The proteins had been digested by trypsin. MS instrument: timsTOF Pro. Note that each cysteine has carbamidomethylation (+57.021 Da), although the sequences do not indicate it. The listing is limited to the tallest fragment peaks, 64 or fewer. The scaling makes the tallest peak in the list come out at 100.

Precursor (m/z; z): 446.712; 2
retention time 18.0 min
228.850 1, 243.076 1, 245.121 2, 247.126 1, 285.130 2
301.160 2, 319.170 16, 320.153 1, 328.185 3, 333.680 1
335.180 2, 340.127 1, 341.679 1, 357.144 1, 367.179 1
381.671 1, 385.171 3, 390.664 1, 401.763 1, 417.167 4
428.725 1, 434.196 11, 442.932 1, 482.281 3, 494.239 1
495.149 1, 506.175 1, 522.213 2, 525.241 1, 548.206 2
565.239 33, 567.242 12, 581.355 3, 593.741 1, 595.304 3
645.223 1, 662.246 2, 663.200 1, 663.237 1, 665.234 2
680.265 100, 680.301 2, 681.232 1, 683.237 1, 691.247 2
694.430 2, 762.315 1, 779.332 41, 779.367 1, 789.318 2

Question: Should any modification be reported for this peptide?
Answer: No modification to report.

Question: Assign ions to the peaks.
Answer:
245.121,y2-NH3
301.160,y3-H2O
319.170,y3
328.185,b3
417.167,y4-NH3
434.196,y4
548.206,y5-NH3
565.239,y5
662.246,y6-H2O
663.237,y6-NH3
680.265,y6
762.315,y7-NH3
779.332,y7

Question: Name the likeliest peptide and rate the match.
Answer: IVDMDGSR
Estimated confidence: very strong

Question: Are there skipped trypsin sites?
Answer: None present.

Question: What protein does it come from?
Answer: Magnesium and cobalt efflux protein corC-like protein (CCNA_00369, A0A0H3C5Q3), residues 412 to 419.

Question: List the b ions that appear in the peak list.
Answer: b3.

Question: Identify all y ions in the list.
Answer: y3, y4, y5, y6 and y7.